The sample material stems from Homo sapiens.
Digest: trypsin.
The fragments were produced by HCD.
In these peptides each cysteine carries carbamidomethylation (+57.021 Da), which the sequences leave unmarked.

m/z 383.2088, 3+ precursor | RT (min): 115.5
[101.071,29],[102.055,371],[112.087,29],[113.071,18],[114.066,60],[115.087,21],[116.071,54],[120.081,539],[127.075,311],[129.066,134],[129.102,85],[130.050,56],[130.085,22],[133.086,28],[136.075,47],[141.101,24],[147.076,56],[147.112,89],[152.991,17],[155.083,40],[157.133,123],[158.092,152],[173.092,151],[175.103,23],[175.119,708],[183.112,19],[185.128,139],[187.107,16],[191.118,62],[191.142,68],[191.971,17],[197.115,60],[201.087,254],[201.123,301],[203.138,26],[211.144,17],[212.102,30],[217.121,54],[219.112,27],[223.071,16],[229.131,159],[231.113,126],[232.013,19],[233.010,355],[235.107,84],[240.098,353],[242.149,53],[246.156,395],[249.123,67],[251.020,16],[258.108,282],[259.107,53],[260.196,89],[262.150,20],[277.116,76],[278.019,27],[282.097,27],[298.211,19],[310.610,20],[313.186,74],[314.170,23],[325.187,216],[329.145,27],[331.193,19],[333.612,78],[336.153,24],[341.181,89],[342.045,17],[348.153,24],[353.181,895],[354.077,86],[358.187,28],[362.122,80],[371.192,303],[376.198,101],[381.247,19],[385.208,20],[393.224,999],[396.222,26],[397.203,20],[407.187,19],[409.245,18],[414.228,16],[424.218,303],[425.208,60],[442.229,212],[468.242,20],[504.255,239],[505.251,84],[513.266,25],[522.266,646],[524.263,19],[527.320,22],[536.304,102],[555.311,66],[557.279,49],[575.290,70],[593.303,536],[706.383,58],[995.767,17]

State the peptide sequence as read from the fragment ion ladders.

The neutral mass of the precursor (m/z 383.2088, 3+) is 1146.605 Da.

With water plus a proton (19.018) as the starting point, the y ladder from the C-terminus reads:
y1 175.119: +156.101 = R
y2 246.156: +71.037 = A
y3 393.224: +147.068 = F
y4 522.266: +129.042 = E
y5 593.303: +71.037 = A
y6 706.383: +113.080 = L/I
MH+ exceeds the last y ion by 441.23, corresponding to a gap, not read here

b series | from N-terminus | start H+ (1.007):
b2 258.108: +257.101 = tentatively A + W, or C(+57.02) + P, or E + Q, order unknown
b3 371.192: +113.084 = L/I
b4 442.229: +71.037 = A
b5 555.311: +113.082 = L/I

The steps fix {257.101}LALAEFAR, where a mass stands for residues that they leave open. Any L could be I.

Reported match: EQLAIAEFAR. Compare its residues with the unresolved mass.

257.101 Da is EQ, whose residues add up to 257.101.
Its calculated mass is 1146.603 Da, and the precursor gives 1146.605.

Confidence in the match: 99%
Fragment matches: 101.071 immonium Q | 102.055 a1 | 112.087 immonium R-NH3 | 120.081 immonium F | 157.133 int LA-CO | 158.092 y1-NH3 | 173.092 int AE-CO | 175.119 y1 | 185.128 int LA | 191.118 int FA-CO | 197.115 y3++ | 201.087 int AE | 219.112 int FA | 229.131 y2-NH3 | 240.098 b2-H2O | 242.149 int QL | 246.156 y2 | 249.123 int EF-CO | 258.108 b2 | 259.107 int EF-H2O | 277.116 int EF | 298.211 int LAI | 313.186 int QLA | 314.170 int IAE | 348.153 int AEF | 353.181 b3-H2O | 371.192 b3 | 376.198 y3-NH3 | 385.208 int AIAE | 393.224 y3 | 424.218 b4-H2O | 442.229 b4 | 504.255 y4-H2O | 522.266 y4 | 527.320 a5 | 555.311 b5 | 575.290 y5-H2O | 593.303 y5 | 706.383 y6